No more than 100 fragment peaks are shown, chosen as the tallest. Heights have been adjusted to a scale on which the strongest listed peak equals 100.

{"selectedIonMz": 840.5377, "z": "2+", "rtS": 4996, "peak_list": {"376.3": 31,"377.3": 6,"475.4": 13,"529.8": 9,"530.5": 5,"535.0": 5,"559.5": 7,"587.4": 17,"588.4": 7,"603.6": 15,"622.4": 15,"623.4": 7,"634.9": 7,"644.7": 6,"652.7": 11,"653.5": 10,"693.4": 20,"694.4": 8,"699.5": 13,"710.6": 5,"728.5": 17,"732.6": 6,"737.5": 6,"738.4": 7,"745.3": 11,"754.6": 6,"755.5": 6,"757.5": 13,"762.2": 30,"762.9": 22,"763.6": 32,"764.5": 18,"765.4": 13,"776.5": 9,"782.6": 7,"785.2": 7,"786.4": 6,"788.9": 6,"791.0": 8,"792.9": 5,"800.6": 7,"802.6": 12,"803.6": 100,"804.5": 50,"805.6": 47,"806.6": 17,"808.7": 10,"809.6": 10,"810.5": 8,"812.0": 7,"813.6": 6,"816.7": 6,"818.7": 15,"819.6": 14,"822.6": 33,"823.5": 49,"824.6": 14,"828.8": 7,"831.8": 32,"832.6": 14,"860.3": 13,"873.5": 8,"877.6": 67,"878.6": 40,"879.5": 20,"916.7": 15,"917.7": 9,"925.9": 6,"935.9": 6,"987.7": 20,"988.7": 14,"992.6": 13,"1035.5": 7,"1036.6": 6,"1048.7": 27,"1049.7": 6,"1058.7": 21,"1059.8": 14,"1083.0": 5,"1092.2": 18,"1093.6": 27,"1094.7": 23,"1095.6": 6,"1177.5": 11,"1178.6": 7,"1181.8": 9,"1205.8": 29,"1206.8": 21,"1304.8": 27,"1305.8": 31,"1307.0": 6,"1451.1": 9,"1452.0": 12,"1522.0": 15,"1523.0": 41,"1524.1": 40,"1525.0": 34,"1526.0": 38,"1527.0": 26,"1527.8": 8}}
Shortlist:
  (+229.16)-K(+229.16)TDIAAFVK(+229.16) - very high, 99%
PTMs: a TMT 6/10/11-plex tag on the N-terminus, a TMT 6/10/11-plex tag on K1 and a TMT 6/10/11-plex tag on K9
Precursor error: +1.1 ppm
Matched intensity: 41%
Cleavages seen: 8 of 8
Neutral mass: 1679.061 Da
Assignments: {"376.3": "y1", "377.3": "y1 iso1", "475.4": "y2", "529.8": "b6(2+)", "559.5": "a1", "587.4": "b1", "588.4": "b1 iso1", "603.6": "b7(2+)", "622.4": "y3", "623.4": "y3 iso1", "693.4": "y4", "694.4": "y4 iso1", "803.6": "b3", "804.5": "b3 iso1", "831.8": "parent-H2O(2+)", "877.6": "y6", "878.6": "y6 iso1", "916.7": "b4", "917.7": "b4 iso1", "987.7": "b5", "988.7": "b5 iso1", "992.6": "y7", "1058.7": "b6", "1059.8": "b6 iso1", "1093.6": "y8", "1094.7": "y8 iso1", "1205.8": "b7", "1206.8": "b7 iso1", "1304.8": "b8"}

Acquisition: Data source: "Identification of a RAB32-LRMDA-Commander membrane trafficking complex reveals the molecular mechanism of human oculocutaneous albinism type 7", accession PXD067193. organism=Homo sapiens. Experimental condition: material: GFP-trap pulldown from cultured cells; treatment: GFP-trap pull-down; method: TMT 10plex, high-pH fractionated, SPS-MS3, Proteome Discoverer result file. Protein digestion was performed with trypsin. Fragmentation technique: CID. Low-resolution MS/MS; allow 0.5 m/z on fragment masses.